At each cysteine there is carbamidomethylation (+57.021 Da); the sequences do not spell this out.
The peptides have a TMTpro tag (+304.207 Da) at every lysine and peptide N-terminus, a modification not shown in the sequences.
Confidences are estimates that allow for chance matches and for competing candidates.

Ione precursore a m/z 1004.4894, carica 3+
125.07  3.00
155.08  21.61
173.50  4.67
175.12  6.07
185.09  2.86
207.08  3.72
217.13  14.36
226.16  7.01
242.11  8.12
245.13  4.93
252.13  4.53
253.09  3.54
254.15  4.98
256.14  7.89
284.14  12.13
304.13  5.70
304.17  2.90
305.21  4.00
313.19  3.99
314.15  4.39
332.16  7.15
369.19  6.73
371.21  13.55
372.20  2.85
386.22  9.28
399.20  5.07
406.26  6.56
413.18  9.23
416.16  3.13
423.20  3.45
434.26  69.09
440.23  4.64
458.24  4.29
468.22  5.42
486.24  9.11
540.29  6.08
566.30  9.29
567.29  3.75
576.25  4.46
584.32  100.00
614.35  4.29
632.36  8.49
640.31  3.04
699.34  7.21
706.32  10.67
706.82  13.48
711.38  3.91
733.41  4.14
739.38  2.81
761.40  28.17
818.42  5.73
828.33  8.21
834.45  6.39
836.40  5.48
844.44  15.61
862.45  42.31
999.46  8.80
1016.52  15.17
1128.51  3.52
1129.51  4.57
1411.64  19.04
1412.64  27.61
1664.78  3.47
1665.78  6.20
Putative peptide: EPTETPGPFSPGVPWEYHDPTPNR - secure, 99%
Modifications: only the fixed ones
Chemical formula: C131[13C]7H196N32[15N]2O42
Theoretical neutral mass: 3010.4422 Da
Precursor error: +1.4 ppm
Share of listed intensity explained: 88%
Cleavages seen: 14 of 23
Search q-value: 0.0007
Stretches of unproven order: P2-T3, P6-G7, P8-S10, P11-V13, P14-W15, P20-T21, P22-N23
What each peak is: 155.08 is int. PG | 175.12 is y(1) | 185.09 is int. SP | 217.13 is int. PF-CO | 242.11 is int. SPG | 245.13 is int. PF | 252.13 is int. PGP | 253.09 is int. HD | 254.15 is int. PGV | 256.14 is int. PW-CO | 284.14 is int. PW | 305.21 is cleaved tag | 314.15 is int. PFS-H2O | 332.16 is int. PFS | 369.19 is y(3)-NH3 | 386.22 is y(3) | 399.20 is int. PGPF | 406.26 is a(1) | 413.18 is int. PWE | 416.16 is int. YHD | 434.26 is b(1) | 440.23 is int. GVPW | 486.24 is int. PGPFS | 566.30 is y(5)-H2O | 567.29 is y(5)-NH3 | 576.25 is int. PWEY | 584.32 is y(5) | 614.35 is b(3)-H2O | 632.36 is b(3) | 699.34 is y(6) | 706.32 is y(11)^2 | 706.82 is y(11)^2+i | 733.41 is a(4) | 761.40 is b(4) | 828.33 is int. PWEYHD | 834.45 is a(5) | 836.40 is y(7) | 844.44 is b(5)-H2O | 862.45 is b(5) | 999.46 is y(8) | 1016.52 is b(7) | 1128.51 is y(9) | 1129.51 is y(9)+i | 1411.64 is y(11) | 1412.64 is y(11)+i | 1664.78 is y(14) | 1665.78 is y(14)+i

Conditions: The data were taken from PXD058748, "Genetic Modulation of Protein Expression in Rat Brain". The material is from Rattus norvegicus. Sample details: material: whole brain. The protein sample was treated with trypsin for digestion. Precursors were fragmented using HCD; instrument: Orbitrap Fusion.